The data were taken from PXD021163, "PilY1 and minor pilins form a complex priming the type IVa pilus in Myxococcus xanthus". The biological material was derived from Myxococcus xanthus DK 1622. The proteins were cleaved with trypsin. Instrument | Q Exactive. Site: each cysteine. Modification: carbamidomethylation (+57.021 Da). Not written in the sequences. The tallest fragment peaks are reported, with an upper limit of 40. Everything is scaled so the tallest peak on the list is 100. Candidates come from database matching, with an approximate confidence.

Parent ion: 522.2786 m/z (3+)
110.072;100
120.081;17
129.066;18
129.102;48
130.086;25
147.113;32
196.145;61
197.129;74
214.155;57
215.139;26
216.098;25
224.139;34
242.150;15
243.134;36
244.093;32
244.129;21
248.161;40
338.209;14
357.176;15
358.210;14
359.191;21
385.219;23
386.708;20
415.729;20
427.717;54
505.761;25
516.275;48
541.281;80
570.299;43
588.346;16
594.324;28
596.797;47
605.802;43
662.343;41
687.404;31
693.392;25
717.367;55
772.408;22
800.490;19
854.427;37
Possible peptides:
1. QLLEAGVHFGHQTK | 99%
Precursor mass error: -1.2 ppm; Taxon: Myxococcus xanthus; Neutral mass: 1563.814 Da; Residues the ladder does not order: Q1-L2, G6-V7, G10-Q12
Matched peaks:
110.072;100 Imm-H
120.081;17 Imm-F
129.066;18 internal AG
129.102;48 y1-H2O
130.086;25 y1-NH3
147.113;32 y1
196.145;61 unassigned
197.129;74 unassigned
214.155;57 a2
215.139;26 internal LE-CO
216.098;25 unassigned
224.139;34 b2-H2O
242.150;15 b2
243.134;36 internal LE
244.093;32 unassigned
244.129;21 unassigned
248.161;40 y2
338.209;14 b3-NH3
357.176;15 internal EAGV
358.210;14 y3-H2O
359.191;21 y6 2+
385.219;23 unassigned
386.708;20 unassigned
415.729;20 b8-H2O 2+
427.717;54 y7 2+
505.761;25 y9 2+
516.275;48 precursor-H2O 3+
541.281;80 y10 2+
570.299;43 y5
588.346;16 unassigned
594.324;28 b6-H2O
596.797;47 y11-H2O 2+
605.802;43 y11 2+
662.343;41 y12 2+
687.404;31 unassigned
693.392;25 b7-H2O
717.367;55 y6
772.408;22 unassigned
800.490;19 unassigned
854.427;37 y7